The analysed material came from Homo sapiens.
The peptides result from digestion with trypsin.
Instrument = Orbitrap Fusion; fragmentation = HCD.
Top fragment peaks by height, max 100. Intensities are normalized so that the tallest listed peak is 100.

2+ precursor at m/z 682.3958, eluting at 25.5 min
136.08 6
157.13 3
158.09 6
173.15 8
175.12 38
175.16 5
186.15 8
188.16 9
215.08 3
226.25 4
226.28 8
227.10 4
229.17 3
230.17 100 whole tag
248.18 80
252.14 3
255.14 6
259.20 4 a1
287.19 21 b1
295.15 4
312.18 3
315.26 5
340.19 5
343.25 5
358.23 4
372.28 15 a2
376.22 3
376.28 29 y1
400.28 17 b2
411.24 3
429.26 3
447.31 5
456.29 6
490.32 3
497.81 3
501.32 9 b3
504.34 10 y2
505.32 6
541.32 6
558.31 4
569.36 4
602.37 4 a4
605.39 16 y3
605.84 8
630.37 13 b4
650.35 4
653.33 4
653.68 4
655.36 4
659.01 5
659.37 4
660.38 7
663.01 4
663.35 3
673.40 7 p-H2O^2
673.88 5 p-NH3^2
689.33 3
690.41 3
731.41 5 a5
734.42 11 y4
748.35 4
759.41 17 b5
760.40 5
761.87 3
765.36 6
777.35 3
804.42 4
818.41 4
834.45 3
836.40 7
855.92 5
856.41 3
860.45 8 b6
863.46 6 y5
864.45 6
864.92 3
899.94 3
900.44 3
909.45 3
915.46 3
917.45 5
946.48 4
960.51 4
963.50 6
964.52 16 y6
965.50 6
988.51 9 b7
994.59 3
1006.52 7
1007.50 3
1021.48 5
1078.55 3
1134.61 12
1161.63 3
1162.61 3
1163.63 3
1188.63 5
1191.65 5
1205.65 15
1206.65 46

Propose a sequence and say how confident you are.
(tmt)-GITEETQK(tmt) [very strong, 99%]

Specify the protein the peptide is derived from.
Mediator of RNA polymerase II transcription subunit 14 (MED14, O60244), residues 692 to 699.

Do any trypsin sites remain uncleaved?
It has none.

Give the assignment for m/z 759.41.
The ion b5 gives the peak at m/z 759.41; it corresponds to the first 5 residues (GITEE), charge 1+.